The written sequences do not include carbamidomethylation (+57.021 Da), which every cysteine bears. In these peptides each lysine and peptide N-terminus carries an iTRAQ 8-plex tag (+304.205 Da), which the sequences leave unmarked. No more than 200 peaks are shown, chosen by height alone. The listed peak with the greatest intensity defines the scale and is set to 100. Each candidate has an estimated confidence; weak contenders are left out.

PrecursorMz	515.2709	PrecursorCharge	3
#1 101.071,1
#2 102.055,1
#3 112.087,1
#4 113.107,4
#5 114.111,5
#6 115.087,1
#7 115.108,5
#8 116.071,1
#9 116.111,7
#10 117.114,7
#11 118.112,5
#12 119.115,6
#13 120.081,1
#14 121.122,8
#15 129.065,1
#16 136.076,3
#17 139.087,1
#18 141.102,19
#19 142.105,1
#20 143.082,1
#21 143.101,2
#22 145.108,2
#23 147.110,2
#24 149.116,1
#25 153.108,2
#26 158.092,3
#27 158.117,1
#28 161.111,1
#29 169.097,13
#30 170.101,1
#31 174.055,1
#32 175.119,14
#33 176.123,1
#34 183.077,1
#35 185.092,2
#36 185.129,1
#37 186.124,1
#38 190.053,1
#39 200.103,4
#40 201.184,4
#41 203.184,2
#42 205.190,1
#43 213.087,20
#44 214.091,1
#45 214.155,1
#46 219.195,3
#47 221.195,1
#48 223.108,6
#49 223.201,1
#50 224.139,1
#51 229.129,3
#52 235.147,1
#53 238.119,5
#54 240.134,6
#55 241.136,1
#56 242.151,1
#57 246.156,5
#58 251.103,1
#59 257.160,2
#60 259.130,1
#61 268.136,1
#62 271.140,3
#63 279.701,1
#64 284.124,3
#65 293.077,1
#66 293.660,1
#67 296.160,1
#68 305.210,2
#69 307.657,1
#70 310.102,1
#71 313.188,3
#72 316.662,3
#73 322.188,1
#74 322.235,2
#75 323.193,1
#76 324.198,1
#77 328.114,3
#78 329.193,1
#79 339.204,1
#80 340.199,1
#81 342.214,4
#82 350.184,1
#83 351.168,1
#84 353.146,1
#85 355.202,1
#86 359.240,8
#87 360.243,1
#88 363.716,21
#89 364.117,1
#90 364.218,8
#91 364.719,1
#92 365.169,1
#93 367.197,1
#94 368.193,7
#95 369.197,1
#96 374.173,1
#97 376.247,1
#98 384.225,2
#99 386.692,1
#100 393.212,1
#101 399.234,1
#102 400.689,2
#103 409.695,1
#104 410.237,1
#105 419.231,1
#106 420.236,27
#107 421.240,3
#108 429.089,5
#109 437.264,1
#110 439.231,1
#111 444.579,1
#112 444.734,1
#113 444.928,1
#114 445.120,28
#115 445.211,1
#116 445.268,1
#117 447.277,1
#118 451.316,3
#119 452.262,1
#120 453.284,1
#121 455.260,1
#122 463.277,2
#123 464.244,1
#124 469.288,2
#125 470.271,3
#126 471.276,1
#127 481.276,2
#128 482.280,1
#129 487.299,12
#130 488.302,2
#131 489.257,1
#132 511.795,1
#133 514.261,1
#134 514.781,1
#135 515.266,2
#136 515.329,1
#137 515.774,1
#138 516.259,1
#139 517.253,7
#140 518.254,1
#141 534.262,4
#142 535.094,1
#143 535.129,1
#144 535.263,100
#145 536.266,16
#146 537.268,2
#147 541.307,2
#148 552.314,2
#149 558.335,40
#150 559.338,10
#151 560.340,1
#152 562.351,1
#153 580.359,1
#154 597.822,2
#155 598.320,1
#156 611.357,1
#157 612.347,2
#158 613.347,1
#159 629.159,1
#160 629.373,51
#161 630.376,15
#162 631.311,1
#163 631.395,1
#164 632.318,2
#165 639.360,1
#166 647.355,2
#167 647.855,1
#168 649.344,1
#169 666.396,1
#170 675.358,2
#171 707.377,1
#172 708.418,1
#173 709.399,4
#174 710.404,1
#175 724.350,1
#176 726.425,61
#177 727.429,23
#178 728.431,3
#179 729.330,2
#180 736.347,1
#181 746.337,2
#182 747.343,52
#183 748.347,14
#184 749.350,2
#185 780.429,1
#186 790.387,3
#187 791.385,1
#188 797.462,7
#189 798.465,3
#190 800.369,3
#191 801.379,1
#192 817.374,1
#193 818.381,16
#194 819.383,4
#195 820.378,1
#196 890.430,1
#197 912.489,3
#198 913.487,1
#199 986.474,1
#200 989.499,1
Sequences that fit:
  DDPDAPAAQLAR - 99%
Mods: only the fixed ones | Monoisotopic mass: 1542.7945 Da | Intensity explained: 83% | Cleavages seen: 11 of 11 | From protein: ProSAAS (Pcsk1n, Q9QXU9) | Position in protein: 127-138 | Precursor neutral mass: 1542.791 Da
What each peak is: 101.071: imm. Q, 112.087: imm. R-NH3, 113.107: tag reporter, 114.111: tag reporter, 115.087: AA-CO internal, 115.108: tag reporter, 116.111: tag reporter, 117.114: tag reporter, 118.112: tag reporter, 119.115: tag reporter, 121.122: tag reporter, 141.102: AP-CO internal, 142.105: AP-CO internal isotope, 143.082: AA internal, 158.092: y1-NH3, 169.097: AP internal, 170.101: AP internal isotope, 175.119: y1, 176.123: y1 isotope, 185.092: DP-CO internal, 185.129: LA internal, 200.103: AQ internal, 213.087: DP internal, 214.091: DP internal isotope, 214.155: QL-CO internal, 229.129: y2-NH3, 240.134: APA internal, 241.136: APA internal isotope, 242.151: QL internal, 246.156: y2, 271.140: AAQ internal, 284.124: PDA internal, 305.210: cleaved tag, 313.188: AQL internal, 328.114: DPD internal, 342.214: y3-NH3, 355.202: y7-NH3++, 359.240: y3, 360.243: y3 isotope, 363.716: y7++, 364.218: y7++ isotope, 364.719: y7++ 2nd isotope, 368.193: PAAQ internal, 369.197: PAAQ internal isotope, 384.225: AAQL internal, 399.234: y8++, 420.236: b1, 421.240: b1 isotope, 469.288: y4-H2O, 470.271: y4-NH3, 471.276: y4-NH3 isotope, 481.276: PAAQL internal, 482.280: PAAQL internal isotope, 487.299: y4, 488.302: y4 isotope, 515.266: p+++, 517.253: b2-H2O, 518.254: b2-H2O isotope, 535.263: b2, 536.266: b2 isotope, 537.268: b2 2nd isotope, 541.307: y5-NH3, 552.314: PAAQLA internal, 558.335: y5, 559.338: y5 isotope, 560.340: y5 2nd isotope, 612.347: y6-NH3, 613.347: y6-NH3 isotope, 629.373: y6, 630.376: y6 isotope, 632.318: b3, 709.399: y7-NH3, 710.404: y7-NH3 isotope, 726.425: y7, 727.429: y7 isotope, 728.431: y7 2nd isotope, 729.330: b4-H2O, 747.343: b4, 748.347: b4 isotope, 749.350: b4 2nd isotope, 780.429: y8-NH3, 790.387: a5, 791.385: a5 isotope, 797.462: y8, 798.465: y8 isotope, 800.369: b5-H2O, 801.379: b5-H2O isotope, 818.381: b5, 819.383: b5 isotope, 820.378: b5 2nd isotope, 912.489: y9, 913.487: y9 isotope, 986.474: b7

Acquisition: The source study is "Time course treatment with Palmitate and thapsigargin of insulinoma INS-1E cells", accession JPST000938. This one is from Rattus rattus. Sample details: material: INS-1E insulinoma cells; strain: INS-1E. Digested with trypsin. The spectra come from LTQ Orbitrap Velos, and fragmentation was by HCD.